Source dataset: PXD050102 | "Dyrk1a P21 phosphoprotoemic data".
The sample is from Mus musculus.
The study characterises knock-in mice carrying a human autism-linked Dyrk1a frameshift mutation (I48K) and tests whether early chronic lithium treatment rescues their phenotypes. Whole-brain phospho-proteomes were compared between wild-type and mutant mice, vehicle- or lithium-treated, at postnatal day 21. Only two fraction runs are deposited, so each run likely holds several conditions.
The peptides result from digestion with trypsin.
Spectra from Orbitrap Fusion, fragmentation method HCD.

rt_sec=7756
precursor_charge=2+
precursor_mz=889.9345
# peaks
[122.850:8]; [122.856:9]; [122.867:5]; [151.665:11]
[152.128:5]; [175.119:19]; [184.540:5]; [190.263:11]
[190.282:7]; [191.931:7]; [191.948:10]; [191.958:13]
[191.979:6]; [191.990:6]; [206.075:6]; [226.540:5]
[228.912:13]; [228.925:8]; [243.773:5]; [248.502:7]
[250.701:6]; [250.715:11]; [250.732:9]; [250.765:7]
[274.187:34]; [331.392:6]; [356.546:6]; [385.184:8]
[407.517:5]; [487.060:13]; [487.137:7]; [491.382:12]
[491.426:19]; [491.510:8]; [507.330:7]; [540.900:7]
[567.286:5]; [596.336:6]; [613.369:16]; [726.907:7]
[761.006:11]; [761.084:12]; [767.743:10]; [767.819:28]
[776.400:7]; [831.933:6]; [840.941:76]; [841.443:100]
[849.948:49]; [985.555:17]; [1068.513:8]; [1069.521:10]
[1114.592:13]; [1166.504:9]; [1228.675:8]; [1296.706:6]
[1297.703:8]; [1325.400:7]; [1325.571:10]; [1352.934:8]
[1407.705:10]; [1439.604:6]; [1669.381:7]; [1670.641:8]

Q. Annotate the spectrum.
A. y1 at 175.119, y2 at 274.187, b3 at 385.184, b5-H3PO4 at 567.286, y5 at 613.369, y13-H3PO4^2 at 726.907, parent-H3PO4^2 at 840.941, parent-H3PO4^2 M+1 at 841.443, y9 at 985.555, b10-H3PO4 at 1068.513, b10-H3PO4 M+1 at 1069.521, y10 at 1114.592, b10 at 1166.504, y12-H3PO4 at 1296.706, y12-H3PO4 M+1 at 1297.703, b13-H3PO4 at 1407.705

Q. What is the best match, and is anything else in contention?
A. {"(ac)-ADRS(ph)LEGMALPLEVR": "secure, 99%"}

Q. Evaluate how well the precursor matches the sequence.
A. The m/z calculates to 889.9290, so the error is +6.2 ppm.

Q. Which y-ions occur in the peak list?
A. y1, y2, y5, y9 and y10.